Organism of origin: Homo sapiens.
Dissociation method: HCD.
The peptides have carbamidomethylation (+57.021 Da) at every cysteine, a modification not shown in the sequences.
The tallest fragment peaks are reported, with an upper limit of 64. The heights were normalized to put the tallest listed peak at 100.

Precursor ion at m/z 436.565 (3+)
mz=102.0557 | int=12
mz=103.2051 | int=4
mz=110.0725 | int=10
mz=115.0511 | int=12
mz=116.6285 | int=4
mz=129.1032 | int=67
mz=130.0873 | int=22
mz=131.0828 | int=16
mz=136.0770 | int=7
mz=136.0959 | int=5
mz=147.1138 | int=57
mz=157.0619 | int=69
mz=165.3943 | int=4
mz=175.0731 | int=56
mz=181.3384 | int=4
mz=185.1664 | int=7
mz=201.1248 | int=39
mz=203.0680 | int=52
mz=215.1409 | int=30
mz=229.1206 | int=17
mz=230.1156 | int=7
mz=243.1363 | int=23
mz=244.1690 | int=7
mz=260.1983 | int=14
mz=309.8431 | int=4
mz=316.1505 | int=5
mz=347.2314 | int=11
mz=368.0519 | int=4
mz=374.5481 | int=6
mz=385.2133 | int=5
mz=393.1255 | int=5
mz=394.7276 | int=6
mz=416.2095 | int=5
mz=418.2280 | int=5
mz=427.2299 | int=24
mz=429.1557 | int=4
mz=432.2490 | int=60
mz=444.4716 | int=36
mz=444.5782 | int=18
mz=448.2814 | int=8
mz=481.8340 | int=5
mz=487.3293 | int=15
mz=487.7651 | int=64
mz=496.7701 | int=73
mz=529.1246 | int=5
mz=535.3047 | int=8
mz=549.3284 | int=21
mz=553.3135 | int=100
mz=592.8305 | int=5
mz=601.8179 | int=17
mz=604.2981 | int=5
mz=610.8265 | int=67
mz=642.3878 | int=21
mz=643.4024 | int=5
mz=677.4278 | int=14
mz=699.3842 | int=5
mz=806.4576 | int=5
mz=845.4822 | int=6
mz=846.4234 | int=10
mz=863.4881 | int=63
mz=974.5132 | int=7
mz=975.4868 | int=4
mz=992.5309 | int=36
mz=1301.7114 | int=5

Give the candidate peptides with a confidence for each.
{"SDLEGEKTTSLK": "99%"}

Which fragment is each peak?
  147.1138 y1
  260.1983 y2
  347.2314 y3
  448.2814 y4
  549.3284 y5
  677.4278 y6
  863.4881 y8
  432.2490 y8^2
  992.5309 y9
  496.7701 y9^2
  553.3135 y10^2
  610.8265 y11^2
  203.0680 b2
  316.1505 b3
  129.1032 y1-H2O
  130.0873 y1-NH3
  394.7276 y7-H2O^2
  845.4822 y8-H2O
  974.5132 y9-H2O
  487.7651 y9-H2O^2
  601.8179 y11-H2O^2
  175.0731 a2
  201.1248 int(SL)
  215.1409 int(LE-CO)
  229.1206 int(DL)
  243.1363 int(LE)
  102.0557 Imm-E

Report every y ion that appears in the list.
y1, y2, y3, y4, y5, y6, y8, y9, y10 and y11.